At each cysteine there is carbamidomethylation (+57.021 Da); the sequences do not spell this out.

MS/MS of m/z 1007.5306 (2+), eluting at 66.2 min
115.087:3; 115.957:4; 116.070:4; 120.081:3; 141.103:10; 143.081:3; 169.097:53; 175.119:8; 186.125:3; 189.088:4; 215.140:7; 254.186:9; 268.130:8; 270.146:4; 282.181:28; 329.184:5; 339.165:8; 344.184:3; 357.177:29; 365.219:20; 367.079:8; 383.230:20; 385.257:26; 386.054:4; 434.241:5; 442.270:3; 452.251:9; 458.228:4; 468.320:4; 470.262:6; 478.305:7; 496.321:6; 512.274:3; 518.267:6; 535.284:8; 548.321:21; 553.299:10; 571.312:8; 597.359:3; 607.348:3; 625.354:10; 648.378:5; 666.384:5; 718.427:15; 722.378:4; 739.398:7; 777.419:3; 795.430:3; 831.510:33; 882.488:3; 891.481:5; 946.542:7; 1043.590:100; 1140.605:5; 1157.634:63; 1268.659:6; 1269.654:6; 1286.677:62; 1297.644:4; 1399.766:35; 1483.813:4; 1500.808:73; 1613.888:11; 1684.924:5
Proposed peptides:
1. STPAITLENPDIK[Malonyl]YPLR 90%
Modified residues: malonylation on K13
Elemental formula: C90H144N22O30
Intensity explained: 19%
Bonds covered: 7 of 16
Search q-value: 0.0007
From protein: NADH-cytochrome b5 reductase 3 (Cyb5r3, Q9DCN2)
Position in protein: 30-46
Organism: Mus musculus
Peaks accounted for:
- b4, 357.18
- y3, 385.26
- y4, 548.32
- b6-H2O, 553.30
- b5-H2O, 452.25
- b4-H2O, 339.17
- y8-H2O++, 535.28
- y1, 175.12
- b6, 571.31
- b3-H2O, 268.13
- b5, 470.26
- b7-H2O, 666.38
- a4, 329.18
- b2, 189.09
- y11++, 722.38
- a5, 442.27
- b8-H2O, 795.43

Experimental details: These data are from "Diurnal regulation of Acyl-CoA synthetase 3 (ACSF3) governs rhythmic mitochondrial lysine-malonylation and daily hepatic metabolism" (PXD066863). The material is from Mus musculus. Conditions of this sample: material: liver; genotype: Acsf3 knockdown (sh-Acsf3); time: 21 hour; extract: anti-malonyl-lysine antibody enrichment; spike-in: heavy SILAC liver reference mix. The digestion used trypsin. The measurements used Orbitrap Exploris 480 as the mass spectrometer and HCD for fragmentation.